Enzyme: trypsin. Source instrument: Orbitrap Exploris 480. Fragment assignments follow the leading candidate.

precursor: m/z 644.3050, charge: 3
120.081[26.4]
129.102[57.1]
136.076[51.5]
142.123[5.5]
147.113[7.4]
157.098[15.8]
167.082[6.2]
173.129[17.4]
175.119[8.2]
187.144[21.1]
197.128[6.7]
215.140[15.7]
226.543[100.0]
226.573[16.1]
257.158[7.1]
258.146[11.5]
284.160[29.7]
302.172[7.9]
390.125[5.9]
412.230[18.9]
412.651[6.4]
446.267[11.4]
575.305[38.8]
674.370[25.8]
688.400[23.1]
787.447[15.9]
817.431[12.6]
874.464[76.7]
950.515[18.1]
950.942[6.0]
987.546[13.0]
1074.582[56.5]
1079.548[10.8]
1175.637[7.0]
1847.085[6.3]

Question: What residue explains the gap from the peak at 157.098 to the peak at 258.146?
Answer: Taking the difference yields 101.048, in agreement with threonine (T), residue mass 101.048.

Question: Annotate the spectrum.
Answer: 147.11 y1 +K | 412.23 y3 +HQ | 575.31 y4 +Y | 674.37 y5 +V | 787.45 y6 +I | 950.52 y7 +Y | 1079.55 y8 +E | 157.10 b2 +GV | 258.15 b3 +T | 129.10 a2 | 120.08 immonium F | 136.08 immonium Y

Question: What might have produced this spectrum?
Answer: GVTM[+15.9949]DGGFAEYIVYHQK (99%)
Likely co-fragmented peptide: LTSLGDIETAIR (2+), giving 175.12 y1 | 215.14 b2 | 302.17 b3 | 874.46 y8 | 987.55 y9 | 1074.58 y10 | 1175.64 y11